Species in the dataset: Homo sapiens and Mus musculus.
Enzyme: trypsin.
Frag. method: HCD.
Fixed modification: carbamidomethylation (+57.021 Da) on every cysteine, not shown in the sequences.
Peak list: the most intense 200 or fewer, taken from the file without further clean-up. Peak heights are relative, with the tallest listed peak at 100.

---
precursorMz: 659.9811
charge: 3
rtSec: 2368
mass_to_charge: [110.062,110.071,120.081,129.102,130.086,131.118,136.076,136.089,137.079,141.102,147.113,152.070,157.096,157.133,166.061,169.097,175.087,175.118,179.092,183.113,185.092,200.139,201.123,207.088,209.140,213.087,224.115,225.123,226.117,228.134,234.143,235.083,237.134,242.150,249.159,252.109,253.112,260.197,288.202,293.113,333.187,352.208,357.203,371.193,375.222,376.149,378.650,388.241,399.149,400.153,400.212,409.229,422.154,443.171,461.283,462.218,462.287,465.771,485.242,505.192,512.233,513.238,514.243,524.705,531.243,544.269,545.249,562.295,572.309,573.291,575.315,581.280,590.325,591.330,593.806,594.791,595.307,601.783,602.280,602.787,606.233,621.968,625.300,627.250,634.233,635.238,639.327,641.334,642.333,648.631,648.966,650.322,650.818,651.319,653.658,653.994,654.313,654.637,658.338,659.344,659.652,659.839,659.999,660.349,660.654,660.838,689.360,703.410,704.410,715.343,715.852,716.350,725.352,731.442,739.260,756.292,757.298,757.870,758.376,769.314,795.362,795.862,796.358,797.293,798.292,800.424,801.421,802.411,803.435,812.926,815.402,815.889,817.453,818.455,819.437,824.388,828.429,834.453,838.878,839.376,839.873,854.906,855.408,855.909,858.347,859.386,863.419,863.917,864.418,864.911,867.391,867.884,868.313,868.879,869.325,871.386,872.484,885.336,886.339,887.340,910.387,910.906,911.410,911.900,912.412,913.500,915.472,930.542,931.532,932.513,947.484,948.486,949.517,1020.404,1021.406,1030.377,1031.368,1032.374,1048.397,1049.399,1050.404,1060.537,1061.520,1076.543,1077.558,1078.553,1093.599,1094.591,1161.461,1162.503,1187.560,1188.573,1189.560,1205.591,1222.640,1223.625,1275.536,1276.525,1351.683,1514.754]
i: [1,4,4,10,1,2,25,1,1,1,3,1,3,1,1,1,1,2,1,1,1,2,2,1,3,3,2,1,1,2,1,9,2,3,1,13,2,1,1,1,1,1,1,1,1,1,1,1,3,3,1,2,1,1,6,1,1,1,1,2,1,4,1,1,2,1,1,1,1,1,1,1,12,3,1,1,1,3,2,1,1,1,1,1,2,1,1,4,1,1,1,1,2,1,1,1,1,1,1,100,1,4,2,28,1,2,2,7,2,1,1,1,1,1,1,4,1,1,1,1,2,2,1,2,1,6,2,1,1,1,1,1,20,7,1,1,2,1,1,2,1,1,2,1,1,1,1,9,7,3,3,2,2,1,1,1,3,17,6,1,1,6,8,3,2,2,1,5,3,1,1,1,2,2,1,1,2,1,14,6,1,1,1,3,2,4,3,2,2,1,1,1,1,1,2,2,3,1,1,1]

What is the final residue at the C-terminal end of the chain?
Lysine, i.e. K.

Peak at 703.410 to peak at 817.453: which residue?
Between the peaks lies a gap of 114.043, matching asparagine (N), for which the residue mass is 114.043.

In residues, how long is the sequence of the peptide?
16 residues in total.

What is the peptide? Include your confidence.
- NHPDYEEYINLEGTRK	0.99

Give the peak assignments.
110.071 -> imm. H; 129.102 -> y1-H2O; 130.086 -> y1-NH3; 136.076 -> imm. Y; 137.079 -> imm. Y M+1; 147.113 -> y1; 175.087 -> b3++; 185.092 -> internal PD-CO; 200.139 -> internal IN-CO; 213.087 -> internal PD; 224.115 -> a2; 228.134 -> internal IN; 235.083 -> b2-NH3; 252.109 -> b2; 253.112 -> b2 M+1; 293.113 -> internal YE; 352.208 -> y6++; 376.149 -> internal PDY; 378.650 -> b6++; 409.229 -> y7++; 422.154 -> internal YEE; 443.171 -> b7++; 461.283 -> y4; 462.287 -> y4 M+1; 465.771 -> y8++; 505.192 -> internal PDYE; 524.705 -> b8++; 572.309 -> y5-H2O; 590.325 -> y5; 591.330 -> y5 M+1; 621.968 -> y15+++; 627.250 -> b5; 634.233 -> internal PDYEE; 635.238 -> internal PDYEE M+1; 703.410 -> y6; 704.410 -> y6 M+1; 756.292 -> b6; 757.298 -> b6 M+1; 757.870 -> y12++; 758.376 -> y12++ M+1; 797.293 -> internal PDYEEY; 798.292 -> internal PDYEEY M+1; 800.424 -> y7-NH3; 801.421 -> y7-NH3 M+1; 817.453 -> y7; 818.455 -> y7 M+1; 854.906 -> y14-H2O++; 855.408 -> y14-NH3++; 855.909 -> y14-NH3++ M+1; 863.917 -> y14++; 864.418 -> y14++ M+1; 864.911 -> y14++ M+2; 868.313 -> b7-NH3; 885.336 -> b7; 886.339 -> b7 M+1; 887.340 -> b7 M+2; 930.542 -> y8; 1020.404 -> a8; 1021.406 -> a8 M+1; 1031.368 -> b8-NH3; 1032.374 -> b8-NH3 M+1; 1048.397 -> b8; 1049.399 -> b8 M+1; 1050.404 -> b8 M+2; 1093.599 -> y9; 1222.640 -> y10; 1275.536 -> b10; 1351.683 -> y11; 1514.754 -> y12